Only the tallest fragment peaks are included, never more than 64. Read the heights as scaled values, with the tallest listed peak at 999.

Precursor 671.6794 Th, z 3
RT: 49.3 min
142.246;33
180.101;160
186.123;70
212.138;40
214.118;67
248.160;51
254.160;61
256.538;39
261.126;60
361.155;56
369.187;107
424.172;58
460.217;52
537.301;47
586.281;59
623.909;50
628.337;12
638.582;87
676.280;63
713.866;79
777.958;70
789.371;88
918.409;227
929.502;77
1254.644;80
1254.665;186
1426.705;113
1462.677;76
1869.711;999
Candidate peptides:
1. IM[+15.9949]NVIGDPIDERGPIETK | fairly confident, 90%
Mods: oxidation on M2 | Monoisotopic mass: 2012.0248 Da | Precursor error: -4.2 ppm | Cleavages seen: 5 of 17 | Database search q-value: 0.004
Peaks accounted for: y_3-H2O++ (180.101), y_2 (248.160), b_2 (261.126), internal M[+15.9949]NV (361.155), y_8 (929.502), y_11 (1254.665), b_13 (1426.705)

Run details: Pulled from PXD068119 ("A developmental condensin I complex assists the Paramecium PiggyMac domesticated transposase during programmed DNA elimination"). Sample source (organism): Paramecium tetraurelia. The proteins underwent trypsin digestion. These spectra were measured on timsTOF Pro 2.